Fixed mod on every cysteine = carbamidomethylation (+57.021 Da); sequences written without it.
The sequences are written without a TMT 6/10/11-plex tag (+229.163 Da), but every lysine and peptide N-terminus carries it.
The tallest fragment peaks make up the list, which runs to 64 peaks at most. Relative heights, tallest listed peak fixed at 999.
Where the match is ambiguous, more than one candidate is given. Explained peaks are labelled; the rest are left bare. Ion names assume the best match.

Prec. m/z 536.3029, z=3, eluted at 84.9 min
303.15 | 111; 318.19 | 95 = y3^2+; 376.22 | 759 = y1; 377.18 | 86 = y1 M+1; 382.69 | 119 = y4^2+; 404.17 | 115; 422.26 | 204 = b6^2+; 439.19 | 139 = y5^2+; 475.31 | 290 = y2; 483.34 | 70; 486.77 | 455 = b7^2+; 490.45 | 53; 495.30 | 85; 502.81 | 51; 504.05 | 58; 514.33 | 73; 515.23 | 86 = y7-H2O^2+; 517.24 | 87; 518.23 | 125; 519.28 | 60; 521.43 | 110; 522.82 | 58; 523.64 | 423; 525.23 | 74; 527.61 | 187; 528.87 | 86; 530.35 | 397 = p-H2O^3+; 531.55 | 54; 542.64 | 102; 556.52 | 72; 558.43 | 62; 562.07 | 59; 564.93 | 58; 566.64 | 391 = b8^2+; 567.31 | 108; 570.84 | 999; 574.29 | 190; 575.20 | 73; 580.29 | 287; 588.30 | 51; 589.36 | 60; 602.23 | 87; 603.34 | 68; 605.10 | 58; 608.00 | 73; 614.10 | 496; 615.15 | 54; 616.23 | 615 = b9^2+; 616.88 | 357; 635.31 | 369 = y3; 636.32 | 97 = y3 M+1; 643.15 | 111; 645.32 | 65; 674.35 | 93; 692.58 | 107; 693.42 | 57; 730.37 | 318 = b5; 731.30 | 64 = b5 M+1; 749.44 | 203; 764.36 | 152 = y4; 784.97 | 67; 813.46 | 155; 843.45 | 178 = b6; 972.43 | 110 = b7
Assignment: DNTGILECVK
Estimated probability: 99%
PTMs: only the fixed ones | Chemical formula: C63[13C]8H121N15[15N]2O22S | Precursor error: +4.2 ppm | Matched intensity: 45% | Bonds covered: 5 of 9 | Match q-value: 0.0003 | Source protein: Mitochondrial outer membrane protein SLC25A46 (SLC25A46, Q96AG3) | Stretches of unproven order: D1-I5

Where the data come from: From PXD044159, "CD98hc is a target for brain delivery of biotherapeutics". The sample derives from Homo sapiens. Proteins were subjected to digestion with trypsin. Instrument used: Orbitrap Fusion. Fragmentation used: CID. Low-resolution MS/MS; allow 0.5 m/z on fragment masses.